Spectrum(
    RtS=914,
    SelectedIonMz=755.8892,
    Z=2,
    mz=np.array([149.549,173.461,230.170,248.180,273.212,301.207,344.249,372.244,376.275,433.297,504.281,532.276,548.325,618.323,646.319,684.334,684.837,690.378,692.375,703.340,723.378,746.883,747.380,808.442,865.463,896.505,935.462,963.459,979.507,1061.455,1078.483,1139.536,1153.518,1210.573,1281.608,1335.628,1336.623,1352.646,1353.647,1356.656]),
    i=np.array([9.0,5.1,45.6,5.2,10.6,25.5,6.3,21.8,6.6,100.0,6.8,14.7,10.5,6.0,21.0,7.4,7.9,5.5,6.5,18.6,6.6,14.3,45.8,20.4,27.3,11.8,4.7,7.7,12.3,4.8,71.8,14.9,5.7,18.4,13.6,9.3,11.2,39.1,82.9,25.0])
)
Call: (tmt)-AAC(cam)NGPYDGK(tmt) - 99%
Intensity explained: 68%; Bond coverage: 8 of 9; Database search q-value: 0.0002; Observed mass: 1509.764 Da
Fragment matches: 433.30 is y(2), 1078.48 is b(8), 747.38 is precursor-NH3++, 230.17 is whole tag, 865.46 is y(6), 301.21 is b(1), 372.24 is b(2), 646.32 is b(4), 808.44 is y(5), 703.34 is b(5), 1210.57 is y(9), 1139.54 is y(8), 532.28 is b(3), 746.88 is precursor-H2O++, 979.51 is y(7), 273.21 is a(1), 548.33 is y(3), 963.46 is b(7), 504.28 is a(3), 376.28 is y(1), 344.25 is a(2), 618.32 is a(4), 1061.46 is b(8)-NH3, 935.46 is a(7)

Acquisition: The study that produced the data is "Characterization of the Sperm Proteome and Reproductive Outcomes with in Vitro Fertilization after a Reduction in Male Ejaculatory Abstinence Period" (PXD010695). Sampled organism(s): Homo sapiens. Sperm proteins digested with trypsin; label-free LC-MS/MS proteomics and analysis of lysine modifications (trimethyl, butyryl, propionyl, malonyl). Sample conditions: material: sperm from semen; clinical group: normal. Digestion protease: trypsin. Spectra were recorded on Orbitrap Fusion using HCD fragmentation.